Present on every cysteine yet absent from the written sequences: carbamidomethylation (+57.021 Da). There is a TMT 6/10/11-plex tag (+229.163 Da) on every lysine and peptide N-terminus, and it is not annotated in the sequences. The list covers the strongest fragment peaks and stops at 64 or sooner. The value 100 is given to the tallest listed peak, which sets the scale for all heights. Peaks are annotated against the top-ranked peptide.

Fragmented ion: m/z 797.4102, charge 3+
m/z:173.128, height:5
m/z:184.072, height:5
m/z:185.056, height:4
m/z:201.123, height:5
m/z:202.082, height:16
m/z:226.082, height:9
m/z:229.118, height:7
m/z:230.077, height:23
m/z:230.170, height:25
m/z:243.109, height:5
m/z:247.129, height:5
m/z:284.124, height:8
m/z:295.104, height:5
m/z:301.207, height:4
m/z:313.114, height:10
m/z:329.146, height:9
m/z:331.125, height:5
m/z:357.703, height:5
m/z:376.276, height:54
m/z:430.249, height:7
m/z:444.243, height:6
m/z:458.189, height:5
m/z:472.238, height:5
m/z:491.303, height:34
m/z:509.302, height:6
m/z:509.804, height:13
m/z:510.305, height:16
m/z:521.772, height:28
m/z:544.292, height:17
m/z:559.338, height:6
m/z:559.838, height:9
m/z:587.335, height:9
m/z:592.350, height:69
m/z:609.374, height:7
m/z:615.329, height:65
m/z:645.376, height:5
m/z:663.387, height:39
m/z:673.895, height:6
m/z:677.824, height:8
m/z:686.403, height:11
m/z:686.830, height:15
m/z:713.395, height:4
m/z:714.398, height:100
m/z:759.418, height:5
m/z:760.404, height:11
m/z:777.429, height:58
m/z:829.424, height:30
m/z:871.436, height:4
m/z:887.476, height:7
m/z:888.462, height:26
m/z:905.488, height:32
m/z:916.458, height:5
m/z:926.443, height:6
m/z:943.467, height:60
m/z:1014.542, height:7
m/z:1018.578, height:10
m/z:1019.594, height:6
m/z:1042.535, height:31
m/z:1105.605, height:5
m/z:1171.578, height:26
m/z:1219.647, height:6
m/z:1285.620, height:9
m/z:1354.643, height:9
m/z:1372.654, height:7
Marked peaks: [(376.276, "y1 +K"), (491.303, "y2 +D"), (592.350, "y3 +T"), (663.387, "y4 +A"), (777.429, "y5 +N"), (905.488, "y6 +Q"), (1018.578, "y7 +L"), (1105.605, "y8 +S"), (1219.647, "y9 +N"), (301.207, "b1 +A"), (430.249, "b2 +E"), (544.292, "b3 +N"), (615.329, "b4 +A"), (714.398, "b5 +V"), (829.424, "b6 +N[Deamidated]"), (943.467, "b7 +N"), (1042.535, "b8 +V"), (1171.578, "b9 +E"), (1285.620, "b10 +N"), (1372.654, "b11 +S"), (645.376, "y4-H2O"), (759.418, "y5-H2O"), (760.404, "y5-NH3"), (887.476, "y6-H2O"), (444.243, "y6-H2O++"), (926.443, "b7-NH3"), (1354.643, "b11-H2O"), (587.335, "a4"), (686.403, "a5"), (1014.542, "a8"), (173.128, "internal SL-CO"), (184.072, "internal NS-H2O"), (201.123, "internal SL"), (202.082, "internal NS"), (229.118, "internal VE"), (230.077, "internal N[Deamidated]N"), (243.109, "internal QN"), (313.114, "internal ENS-H2O"), (329.146, "internal VN[Deamidated]N"), (331.125, "internal ENS"), (458.189, "internal N[Deamidated]NVE"), (230.170, "tag ion")]
Best match: AENAVN[Deamidated]NVENSLQNATDK (0.98)
PTMs: deamidation on N6
Theoretical neutral mass: 2389.2127 Da
Error: -1.6 ppm
Cleavages seen: 17 of 17
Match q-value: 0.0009
Measured neutral mass: 2389.209 Da

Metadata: The sample was sourced from Chryseobacterium sp. P567. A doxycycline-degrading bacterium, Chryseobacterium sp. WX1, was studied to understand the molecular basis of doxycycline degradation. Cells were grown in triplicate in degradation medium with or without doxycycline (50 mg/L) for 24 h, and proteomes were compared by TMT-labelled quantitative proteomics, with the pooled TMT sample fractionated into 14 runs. Proteins were subjected to digestion with trypsin. Mass spectrometer Orbitrap Exploris 480, fragmentation HCD.